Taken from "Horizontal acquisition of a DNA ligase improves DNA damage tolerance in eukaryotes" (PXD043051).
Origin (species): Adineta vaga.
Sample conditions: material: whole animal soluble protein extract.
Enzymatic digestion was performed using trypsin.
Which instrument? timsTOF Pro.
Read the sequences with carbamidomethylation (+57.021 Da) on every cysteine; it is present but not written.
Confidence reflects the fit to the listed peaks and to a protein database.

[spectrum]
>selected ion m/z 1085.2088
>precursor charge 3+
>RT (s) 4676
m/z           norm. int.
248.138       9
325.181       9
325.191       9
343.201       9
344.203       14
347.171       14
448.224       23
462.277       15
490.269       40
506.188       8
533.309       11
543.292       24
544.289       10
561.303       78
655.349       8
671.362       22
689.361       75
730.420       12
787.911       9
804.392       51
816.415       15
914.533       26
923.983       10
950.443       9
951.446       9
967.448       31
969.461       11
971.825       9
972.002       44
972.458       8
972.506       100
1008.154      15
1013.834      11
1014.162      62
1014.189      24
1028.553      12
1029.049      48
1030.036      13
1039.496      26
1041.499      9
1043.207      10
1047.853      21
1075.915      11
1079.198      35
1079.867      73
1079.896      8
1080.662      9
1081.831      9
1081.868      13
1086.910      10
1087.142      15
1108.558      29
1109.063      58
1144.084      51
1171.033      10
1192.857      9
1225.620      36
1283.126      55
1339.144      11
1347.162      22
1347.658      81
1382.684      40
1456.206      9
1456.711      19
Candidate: LTQFAQDYACLPTLGYTHMQPAQLTTVGK
Confidence: probable, 90%
Close rivals: -
Monoisotopic mass: 3252.5948 Da; Precursor mass error: +3.0 ppm; Explained intensity: 60%; Bonds covered: 13 of 28; Precursor neutral mass: 3252.605 Da; Order not shown by the fragments: L1-T2, P12-L14, Y16-Q20, P21-K29
Fragment assignments: 914.533 [y9], 787.911 [y14(2+)], 816.415 [y15(2+)], 972.002 [y18(2+)], 1028.553 [y19(2+)], 1108.558 [y20(2+)], 1144.084 [y21(2+)], 1225.620 [y22(2+)], 1283.126 [y23(2+)], 1347.162 [y24(2+)], 1382.684 [y25(2+)], 1456.206 [y26(2+)], 1013.834 [y27(3+)], 343.201 [b3], 490.269 [b4], 561.303 [b5], 689.361 [b6], 804.392 [b7], 967.448 [b8], 325.191 [b3-H2O], 543.292 [b5-H2O], 671.362 [b6-H2O], 950.443 [b8-NH3], 533.309 [a5], 1079.198 [parent-H2O(3+)], 347.171 [QFA internal], 951.446 [b8-NH3 13C], 972.506 [y18(2+) 13C], 1109.063 [y20(2+) 13C], 1456.711 [y26(2+) 13C]